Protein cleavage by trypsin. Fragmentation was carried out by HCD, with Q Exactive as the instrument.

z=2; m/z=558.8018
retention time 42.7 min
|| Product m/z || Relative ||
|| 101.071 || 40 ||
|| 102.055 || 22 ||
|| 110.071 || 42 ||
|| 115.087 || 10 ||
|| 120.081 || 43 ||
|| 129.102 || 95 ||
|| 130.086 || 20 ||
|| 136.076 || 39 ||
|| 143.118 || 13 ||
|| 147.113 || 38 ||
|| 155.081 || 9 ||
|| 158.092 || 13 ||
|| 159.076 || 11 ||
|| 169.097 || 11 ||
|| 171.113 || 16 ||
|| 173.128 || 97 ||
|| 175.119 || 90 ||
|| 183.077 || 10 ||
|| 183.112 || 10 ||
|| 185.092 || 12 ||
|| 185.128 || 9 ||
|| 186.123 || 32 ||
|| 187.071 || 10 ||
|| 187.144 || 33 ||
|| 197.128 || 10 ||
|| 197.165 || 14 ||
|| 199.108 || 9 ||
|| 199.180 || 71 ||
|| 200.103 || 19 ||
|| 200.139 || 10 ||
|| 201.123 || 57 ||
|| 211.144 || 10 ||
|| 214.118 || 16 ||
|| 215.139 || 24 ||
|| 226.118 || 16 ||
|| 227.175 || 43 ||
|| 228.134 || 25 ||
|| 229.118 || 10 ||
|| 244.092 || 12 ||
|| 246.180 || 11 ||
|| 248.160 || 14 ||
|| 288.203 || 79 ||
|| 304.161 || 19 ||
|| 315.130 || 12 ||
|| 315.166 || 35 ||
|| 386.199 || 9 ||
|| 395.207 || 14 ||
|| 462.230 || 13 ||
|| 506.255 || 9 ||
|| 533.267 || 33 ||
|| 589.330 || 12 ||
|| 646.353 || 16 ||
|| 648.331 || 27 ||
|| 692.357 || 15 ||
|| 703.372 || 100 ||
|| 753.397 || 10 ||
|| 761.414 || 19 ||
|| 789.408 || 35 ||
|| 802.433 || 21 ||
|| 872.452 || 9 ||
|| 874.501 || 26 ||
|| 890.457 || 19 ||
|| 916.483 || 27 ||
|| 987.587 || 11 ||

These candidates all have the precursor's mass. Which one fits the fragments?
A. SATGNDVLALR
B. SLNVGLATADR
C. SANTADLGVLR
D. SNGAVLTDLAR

B

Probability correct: 0.99
Marked peaks:
158.092: y1-NH3
173.128: a2
175.119: y1
183.112: b2-H2O
201.123: b2
315.166: b3
462.230: y4
533.267: y5
646.353: y6
703.372: y7
802.433: y8
916.483: y9